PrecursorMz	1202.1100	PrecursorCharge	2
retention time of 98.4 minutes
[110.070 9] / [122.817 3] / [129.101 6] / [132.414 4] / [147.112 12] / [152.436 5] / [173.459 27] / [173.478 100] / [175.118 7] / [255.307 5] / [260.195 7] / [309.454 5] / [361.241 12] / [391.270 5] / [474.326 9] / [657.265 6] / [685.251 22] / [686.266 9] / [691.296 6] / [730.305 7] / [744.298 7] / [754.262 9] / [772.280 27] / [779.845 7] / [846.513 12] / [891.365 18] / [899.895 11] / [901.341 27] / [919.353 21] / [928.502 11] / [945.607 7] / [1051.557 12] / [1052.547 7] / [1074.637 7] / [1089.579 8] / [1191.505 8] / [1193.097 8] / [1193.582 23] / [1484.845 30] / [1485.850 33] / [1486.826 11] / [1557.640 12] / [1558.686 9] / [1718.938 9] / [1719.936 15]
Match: (pyro)-QDYGTHSFPELAEVGTTLLTIK
Assignment confidence: secure, 99%
Also possible: none
Molecular formula: C109H167N25O36
Cleavages seen: 11 of 21
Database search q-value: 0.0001
Organism: Labeo rohita
Stretches of unproven order: Q1-T5, P9-A12, G15-L18
Assignments:
[110.070 9] (imm H) / [122.817 3] (?) / [129.101 6] (y1-H2O) / [132.414 4] (?) / [147.112 12] (y1) / [152.436 5] (?) / [173.459 27] (?) / [173.478 100] (?) / [175.118 7] (?) / [255.307 5] (?) / [260.195 7] (y2) / [309.454 5] (?) / [361.241 12] (y3) / [391.270 5] (?) / [474.326 9] (y4) / [657.265 6] (?) / [685.251 22] (b6) / [686.266 9] (?) / [691.296 6] (?) / [730.305 7] (?) / [744.298 7] (?) / [754.262 9] (b7-H2O) / [772.280 27] (b7) / [779.845 7] (?) / [846.513 12] (y8) / [891.365 18] (?) / [899.895 11] (b17-H2O++) / [901.341 27] (b8-H2O) / [919.353 21] (b8) / [928.502 11] (y17++) / [945.607 7] (y9) / [1051.557 12] (?) / [1052.547 7] (?) / [1074.637 7] (y10) / [1089.579 8] (?) / [1191.505 8] (?) / [1193.097 8] (p-H2O++) / [1193.582 23] (p-NH3++) / [1484.845 30] (y14) / [1485.850 33] (y14 isotope) / [1486.826 11] (?) / [1557.640 12] (?) / [1558.686 9] (?) / [1718.938 9] (y16) / [1719.936 15] (y16 isotope)

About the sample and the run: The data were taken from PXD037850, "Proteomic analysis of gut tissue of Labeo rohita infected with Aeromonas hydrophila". Sample species: Labeo rohita. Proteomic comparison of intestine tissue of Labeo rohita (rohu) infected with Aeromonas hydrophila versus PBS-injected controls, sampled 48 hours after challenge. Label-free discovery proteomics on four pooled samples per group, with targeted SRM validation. Sample details: material: intestine tissue; treatment: vehicle (PBS injection); time: 48 hours post infection. Digestion protease: trypsin. Data were collected with HCD fragmentation on Orbitrap Fusion.